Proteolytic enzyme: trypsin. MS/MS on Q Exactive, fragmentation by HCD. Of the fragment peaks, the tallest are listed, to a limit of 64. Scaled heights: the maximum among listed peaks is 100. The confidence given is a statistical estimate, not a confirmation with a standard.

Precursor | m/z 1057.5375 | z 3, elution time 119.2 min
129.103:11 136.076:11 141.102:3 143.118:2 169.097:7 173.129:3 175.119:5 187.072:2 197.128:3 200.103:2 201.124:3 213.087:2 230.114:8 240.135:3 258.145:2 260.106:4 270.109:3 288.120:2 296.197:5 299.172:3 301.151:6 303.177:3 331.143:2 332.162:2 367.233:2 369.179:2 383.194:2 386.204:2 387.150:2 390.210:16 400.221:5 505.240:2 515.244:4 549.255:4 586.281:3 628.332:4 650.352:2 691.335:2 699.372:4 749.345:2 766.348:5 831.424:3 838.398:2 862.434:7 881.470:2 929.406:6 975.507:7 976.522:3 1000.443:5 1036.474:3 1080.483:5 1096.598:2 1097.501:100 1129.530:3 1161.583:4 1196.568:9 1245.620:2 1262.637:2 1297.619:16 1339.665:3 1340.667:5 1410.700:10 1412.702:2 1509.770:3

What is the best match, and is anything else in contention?
1) IKADAEAYLGETVTQAVITVPAYFNDSQR | 0.99

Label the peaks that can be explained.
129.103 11 ?
136.076 11 Imm-Y
141.102 3 PA-CO internal
143.118 2 ?
169.097 7 PA internal
173.129 3 TV-CO internal
175.119 5 y1
187.072 2 AD internal
197.128 3 VP internal
200.103 2 QA internal
201.124 3 TV internal
213.087 2 ?
230.114 8 TQ internal
240.135 3 ?
258.145 2 ?
260.106 4 ?
270.109 3 GET-H2O internal
288.120 2 GET internal
296.197 5 b3-NH3
299.172 3 QAV internal
301.151 6 TQA internal
303.177 3 y2
331.143 2 ?
332.162 2 PAY internal
367.233 2 ?
369.179 2 ?
383.194 2 ?
386.204 2 KADA internal
387.150 2 ADAE internal
390.210 16 y3
400.221 5 VTQA internal
505.240 2 y4
515.244 4 ?
549.255 4 y9²⁺
586.281 3 ?
628.332 4 b6
650.352 2 ?
691.335 2 ?
699.372 4 b7
749.345 2 ?
766.348 5 y6
831.424 3 b16²⁺
838.398 2 ?
862.434 7 b8
881.470 2 ?
929.406 6 y7
975.507 7 b9
976.522 3 ?
1000.443 5 y8
1036.474 3 ?
1080.483 5 y9-NH3
1096.598 2 ?
1097.501 100 y9
1129.530 3 ?
1161.583 4 b11
1196.568 9 y10
1245.620 2 ?
1262.637 2 b12
1297.619 16 y11
1339.665 3 ?
1340.667 5 ?
1410.700 10 y12
1412.702 2 ?
1509.770 3 y13